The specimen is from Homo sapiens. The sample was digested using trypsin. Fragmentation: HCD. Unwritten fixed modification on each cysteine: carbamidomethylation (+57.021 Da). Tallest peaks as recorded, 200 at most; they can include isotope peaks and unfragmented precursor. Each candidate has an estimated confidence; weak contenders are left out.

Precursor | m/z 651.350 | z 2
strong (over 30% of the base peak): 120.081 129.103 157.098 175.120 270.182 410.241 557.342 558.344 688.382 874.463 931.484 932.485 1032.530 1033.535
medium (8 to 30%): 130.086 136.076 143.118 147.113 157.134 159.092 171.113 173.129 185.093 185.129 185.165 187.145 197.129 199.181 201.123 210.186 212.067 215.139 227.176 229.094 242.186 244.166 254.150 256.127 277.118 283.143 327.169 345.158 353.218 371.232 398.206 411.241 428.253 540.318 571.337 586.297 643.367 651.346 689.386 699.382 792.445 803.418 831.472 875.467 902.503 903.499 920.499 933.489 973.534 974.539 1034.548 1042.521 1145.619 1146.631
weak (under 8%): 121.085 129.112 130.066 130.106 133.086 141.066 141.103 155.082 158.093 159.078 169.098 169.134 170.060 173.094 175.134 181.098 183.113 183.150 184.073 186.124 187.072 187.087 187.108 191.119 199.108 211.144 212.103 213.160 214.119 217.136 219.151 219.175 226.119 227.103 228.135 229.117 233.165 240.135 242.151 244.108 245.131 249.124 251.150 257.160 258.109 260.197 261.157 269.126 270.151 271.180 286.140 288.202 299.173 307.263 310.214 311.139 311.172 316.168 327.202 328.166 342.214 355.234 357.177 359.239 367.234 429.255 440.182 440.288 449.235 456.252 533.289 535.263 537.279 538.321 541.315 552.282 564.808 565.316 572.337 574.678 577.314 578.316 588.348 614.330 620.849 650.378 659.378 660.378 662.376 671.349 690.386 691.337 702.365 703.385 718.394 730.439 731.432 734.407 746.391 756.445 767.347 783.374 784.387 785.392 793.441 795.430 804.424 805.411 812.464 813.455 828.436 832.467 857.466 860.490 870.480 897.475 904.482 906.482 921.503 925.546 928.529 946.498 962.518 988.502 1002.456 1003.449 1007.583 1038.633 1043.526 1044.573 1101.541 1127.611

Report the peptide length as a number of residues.
It has 11 residues.

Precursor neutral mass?
Applying (m/z − 1.00728) × 2 yields 1300.685 Da.

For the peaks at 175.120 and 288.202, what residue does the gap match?
The gap comes to 113.082. The residue that fits is leucine or isoleucine (L/I), residue mass 113.084.

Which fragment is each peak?
175.120 = y1, 288.202 = y2, 359.239 = y3, 557.342 = y5, 688.382 = y6, 874.463 = y7, 931.484 = y8, 1032.530 = y9, 1145.619 = y10, 157.098 = b1, 270.182 = b2, 371.232 = b3, 428.253 = b4, 614.330 = b5, 158.093 = y1-NH3, 271.180 = y2-NH3, 342.214 = y3-NH3, 540.318 = y5-NH3, 671.349 = y6-NH3, 353.218 = b3-H2O, 410.241 = b4-H2O, 129.103 = a1, 242.186 = a2, 141.066 = int TG-H2O, 155.082 = int TA-H2O, 157.134 = int AI-CO, 159.078 = int TG, 171.113 = int PT-CO, 173.094 = int TA, 181.098 = int PT-H2O, 185.129 = int AI, 187.145 = int LT-CO, 197.129 = int LT-H2O, 199.108 = int PT, 215.139 = int LT, 244.108 = int GW, 345.158 = int TGW, 159.092 = imm(W), 411.241 = b4-H2O isotope, 429.255 = b4 isotope, 558.344 = y5 isotope, 689.386 = y6 isotope, 690.386 = y6 2nd isotope, 875.467 = y7 isotope, 932.485 = y8 isotope, 933.489 = y8 2nd isotope, 1033.535 = y9 isotope, 1146.631 = y10 isotope

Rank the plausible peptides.
[Carbamyl]-LLTGWMPTAIR - probable, 90%